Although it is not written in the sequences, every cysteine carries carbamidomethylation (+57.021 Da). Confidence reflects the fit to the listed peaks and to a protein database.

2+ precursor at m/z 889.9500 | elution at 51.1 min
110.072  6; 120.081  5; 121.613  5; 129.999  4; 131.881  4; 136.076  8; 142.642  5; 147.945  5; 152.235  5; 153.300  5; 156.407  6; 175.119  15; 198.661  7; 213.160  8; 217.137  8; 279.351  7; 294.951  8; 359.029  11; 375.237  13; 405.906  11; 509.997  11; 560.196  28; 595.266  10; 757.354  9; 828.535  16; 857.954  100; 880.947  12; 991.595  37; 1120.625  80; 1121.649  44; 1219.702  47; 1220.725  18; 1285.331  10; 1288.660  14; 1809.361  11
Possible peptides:
1) M(+15.99)MSGHVEYQILVVTR [moderate]
2) MM(+15.99)SGHVEYQILVVTR [very low]
Too few site-determining ions to place the modification firmly.
Species: Homo sapiens; Measured neutral mass: 1777.885 Da
Fragment ions, assuming the first: precursor-CH4SO++ at 857.954; y9 at 1120.625; y10 at 1219.702; y8 at 991.595; b5 at 560.196; y7 at 828.535; y1 at 175.119; y3 at 375.237; precursor-H2O++ at 880.947; b6-CH4SO at 595.266; immonium Y at 136.076; int(LV) at 213.160; immonium H at 110.072

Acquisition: The sample is from Homo sapiens. Enzymatic digestion was performed using trypsin. Acquired with HCD fragmentation.